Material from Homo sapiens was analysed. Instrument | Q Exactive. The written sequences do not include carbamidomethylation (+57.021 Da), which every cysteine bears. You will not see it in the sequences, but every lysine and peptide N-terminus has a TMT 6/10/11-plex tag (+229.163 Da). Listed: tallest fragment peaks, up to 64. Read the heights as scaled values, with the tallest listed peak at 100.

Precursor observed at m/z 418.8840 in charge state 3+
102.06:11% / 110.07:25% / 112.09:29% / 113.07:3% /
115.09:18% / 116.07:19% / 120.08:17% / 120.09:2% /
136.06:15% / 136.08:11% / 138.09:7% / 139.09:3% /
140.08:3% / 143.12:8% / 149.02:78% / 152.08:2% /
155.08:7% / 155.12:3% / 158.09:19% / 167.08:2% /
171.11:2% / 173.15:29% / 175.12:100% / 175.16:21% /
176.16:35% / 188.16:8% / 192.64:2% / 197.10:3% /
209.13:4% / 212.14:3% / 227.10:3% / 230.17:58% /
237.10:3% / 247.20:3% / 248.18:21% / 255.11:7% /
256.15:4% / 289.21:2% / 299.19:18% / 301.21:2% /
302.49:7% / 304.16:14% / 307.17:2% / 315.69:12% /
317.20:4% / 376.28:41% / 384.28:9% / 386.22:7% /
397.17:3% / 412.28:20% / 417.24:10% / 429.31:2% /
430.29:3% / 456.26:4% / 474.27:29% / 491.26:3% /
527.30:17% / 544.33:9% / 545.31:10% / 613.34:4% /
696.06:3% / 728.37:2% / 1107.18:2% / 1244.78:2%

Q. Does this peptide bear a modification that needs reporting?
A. Yes, the peptide is modified: phosphorylation on S1.

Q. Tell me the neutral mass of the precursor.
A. With 1.00728 as the proton mass, (m/z − 1.00728) × 3 = 1253.630 Da.

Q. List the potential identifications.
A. S[+79.9663]IDRGLER
ID confidence: 99%

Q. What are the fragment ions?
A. {"E immonium": 102.06, "R-NH3 immonium": 112.09, "y1-NH3": 158.09, "y1": 175.12, "y3++": 209.13, "whole tag": 230.17, "y2": 304.16, "y5-NH3++": 307.17, "y5++": 315.69, "prec-H3PO4+++": 386.22, "b1": 397.17, "b2-H3PO4": 412.28, "y3": 417.24, "y4-H2O": 456.26, "y4": 474.27, "b3-H3PO4": 527.30, "y5-NH3": 613.34, "y6-NH3": 728.37}

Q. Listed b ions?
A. b1.

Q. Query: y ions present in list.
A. y1, y2, y3, y4 and y5.